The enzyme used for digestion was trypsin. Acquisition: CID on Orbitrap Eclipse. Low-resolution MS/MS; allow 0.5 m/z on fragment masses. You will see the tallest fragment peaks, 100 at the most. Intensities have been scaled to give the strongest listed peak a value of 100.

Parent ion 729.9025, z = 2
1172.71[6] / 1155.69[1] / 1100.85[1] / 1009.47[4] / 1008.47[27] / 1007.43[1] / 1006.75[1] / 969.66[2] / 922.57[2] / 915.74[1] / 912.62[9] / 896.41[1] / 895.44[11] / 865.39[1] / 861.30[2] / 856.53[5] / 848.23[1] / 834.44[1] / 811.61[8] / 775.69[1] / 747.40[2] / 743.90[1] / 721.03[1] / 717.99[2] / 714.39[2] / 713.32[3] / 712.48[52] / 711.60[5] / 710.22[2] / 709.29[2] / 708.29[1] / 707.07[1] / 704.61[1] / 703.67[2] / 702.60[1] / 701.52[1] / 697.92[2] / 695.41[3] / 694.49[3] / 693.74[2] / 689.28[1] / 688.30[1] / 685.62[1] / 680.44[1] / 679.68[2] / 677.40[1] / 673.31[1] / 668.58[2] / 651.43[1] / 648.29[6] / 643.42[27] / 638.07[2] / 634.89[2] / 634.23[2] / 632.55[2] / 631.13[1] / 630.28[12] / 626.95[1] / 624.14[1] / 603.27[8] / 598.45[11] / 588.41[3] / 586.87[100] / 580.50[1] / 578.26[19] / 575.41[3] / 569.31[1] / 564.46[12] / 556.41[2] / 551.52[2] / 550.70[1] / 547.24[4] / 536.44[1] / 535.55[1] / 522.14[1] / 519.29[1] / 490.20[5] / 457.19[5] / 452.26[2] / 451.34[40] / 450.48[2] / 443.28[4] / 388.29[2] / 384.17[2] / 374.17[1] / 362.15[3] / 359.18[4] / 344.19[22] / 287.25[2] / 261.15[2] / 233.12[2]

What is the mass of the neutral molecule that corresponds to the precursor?
1457.790 Da, the result of (m/z minus 1.00728) times 2.

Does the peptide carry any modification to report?
Yes, this peptide carries acetylation on the N-terminus and a TMTpro tag on K9.

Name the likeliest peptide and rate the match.
[Acetyl]-MLPYTVNFK[TMTpro]
Posterior probability: 99%

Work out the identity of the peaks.
y1+ = 451.34, y1+ iso1 = 452.26, b4+ = 547.24, y7++ = 586.87, y2+ = 598.45, b5-H2O+ = 630.28, b5-H2O+ iso1 = 631.13, y8++ = 643.42, b5+ = 648.29, y3-H2O+ = 694.49, y3-NH3+ = 695.41, y3+ = 712.48, y3+ iso1 = 713.32, y4+ = 811.61, y5+ = 912.62, b8+ = 1008.47, b8+ iso1 = 1009.47, y7+ = 1172.71